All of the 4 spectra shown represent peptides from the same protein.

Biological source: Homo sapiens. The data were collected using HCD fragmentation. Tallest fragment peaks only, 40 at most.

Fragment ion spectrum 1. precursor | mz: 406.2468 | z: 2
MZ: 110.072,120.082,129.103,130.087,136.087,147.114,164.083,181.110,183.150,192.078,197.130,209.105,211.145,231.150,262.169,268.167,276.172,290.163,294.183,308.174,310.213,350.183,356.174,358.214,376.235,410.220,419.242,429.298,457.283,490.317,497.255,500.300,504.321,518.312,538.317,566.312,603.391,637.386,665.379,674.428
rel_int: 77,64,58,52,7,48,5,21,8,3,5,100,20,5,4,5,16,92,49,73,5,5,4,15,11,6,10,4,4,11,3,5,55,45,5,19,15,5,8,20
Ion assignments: 147.114: y1, 294.183: y2, 504.321: y4, 603.391: y5, 674.428: y6, 209.105: b2, 308.174: b3, 518.312: b5, 665.379: b6, 129.103: y1-H2O, 130.087: y1-NH3, 276.172: y2-H2O, 290.163: b3-H2O, 500.300: b5-H2O, 181.110: a2, 490.317: a5, 637.386: a6, 183.150: int. PL-CO, 197.130: int. VP, 211.145: int. PL, 268.167: int. AVP, 310.213: int. VPL, 358.214: int. PLF, 457.283: int. VPLF, 110.072: H immonium, 120.082: F immonium
Assignment: HAVPLFK
Confidence in the match: almost certain, 98%
Next best: none in contention

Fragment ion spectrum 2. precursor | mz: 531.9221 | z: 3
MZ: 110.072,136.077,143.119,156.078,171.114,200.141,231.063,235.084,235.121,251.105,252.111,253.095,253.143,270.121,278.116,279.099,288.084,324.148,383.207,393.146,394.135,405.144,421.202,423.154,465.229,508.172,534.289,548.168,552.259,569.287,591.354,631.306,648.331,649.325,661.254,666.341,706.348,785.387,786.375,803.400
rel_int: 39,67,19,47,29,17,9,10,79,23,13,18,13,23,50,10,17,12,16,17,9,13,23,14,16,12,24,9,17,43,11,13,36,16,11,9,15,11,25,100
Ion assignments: 156.078: y1, 270.121: y2, 383.207: y3, 569.287: y4, 706.348: y5, 803.400: y6, 171.114: b2, 252.111: y2-H2O, 253.095: y2-NH3, 552.259: y4-NH3, 786.375: y6-NH3, 661.254: b6-NH3, 143.119: a2, 231.063: int. DD, 235.121: int. PH, 251.105: int. DY-CO, 278.116: int. YN, 279.099: int. DY, 288.084: int. GDD, 324.148: int. HW, 393.146: int. DYN, 421.202: int. PHW, 508.172: int. DDYN, 534.289: int. IPHW, 648.331: int. PHWIN, 110.072: H immonium, 136.077: Y immonium
Assignment: LGDDYNIPHWINH
Confidence in the match: almost certain, 99%
Next best: none in contention

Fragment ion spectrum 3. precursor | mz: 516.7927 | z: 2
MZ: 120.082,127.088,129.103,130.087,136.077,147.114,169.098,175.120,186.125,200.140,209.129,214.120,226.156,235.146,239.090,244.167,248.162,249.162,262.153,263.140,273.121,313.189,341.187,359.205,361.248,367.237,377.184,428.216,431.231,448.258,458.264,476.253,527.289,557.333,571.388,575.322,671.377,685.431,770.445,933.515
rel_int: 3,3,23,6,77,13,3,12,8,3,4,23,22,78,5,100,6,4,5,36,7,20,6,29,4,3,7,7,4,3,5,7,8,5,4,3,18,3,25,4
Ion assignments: 147.114: y1, 244.167: y2, 458.264: y4, 557.333: y5, 671.377: y6, 770.445: y7, 933.515: y8, 263.140: b2, 476.253: b4, 575.322: b5, 129.103: y1-H2O, 130.087: y1-NH3, 226.156: y2-H2O, 341.187: y3-H2O, 235.146: a2, 448.258: a4, 186.125: int. VN-CO, 214.120: int. VN, 313.189: int. VNV, 377.184: int. YVN, 428.216: int. NVVD, 136.077: Y immonium
Assignment: VYVNVVDPK
Confidence in the match: almost certain, 99%
Next best: none in contention

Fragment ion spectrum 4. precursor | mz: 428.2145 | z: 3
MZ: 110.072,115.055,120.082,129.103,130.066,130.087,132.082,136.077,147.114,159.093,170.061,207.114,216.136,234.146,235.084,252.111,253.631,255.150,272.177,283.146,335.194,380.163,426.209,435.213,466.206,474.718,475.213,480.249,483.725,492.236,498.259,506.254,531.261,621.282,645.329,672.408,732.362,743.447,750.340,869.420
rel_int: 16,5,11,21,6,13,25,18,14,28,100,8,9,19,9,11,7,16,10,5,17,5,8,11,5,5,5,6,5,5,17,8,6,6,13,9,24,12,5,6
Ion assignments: 147.114: y1, 234.146: y2, 335.194: y3, 498.259: y4, 645.329: y5, 732.362: y6, 869.420: y7, 435.213: y7(2+), 492.236: y8(2+), 129.103: y1-H2O, 130.087: y1-NH3, 216.136: y2-H2O, 480.249: y4-H2O, 426.209: y7-H2O(2+), 483.725: y8-NH3(2+), 621.282: b5-NH3, 272.177: a2, 252.111: int. NH, 110.072: H immonium, 120.082: F immonium, 136.077: Y immonium, 159.093: W immonium
Assignment: WINHSFYTSK
Confidence in the match: almost certain, 99%
Next best: none in contention

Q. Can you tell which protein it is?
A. GATOR1 complex protein DEPDC5 (DEPDC5, O75140).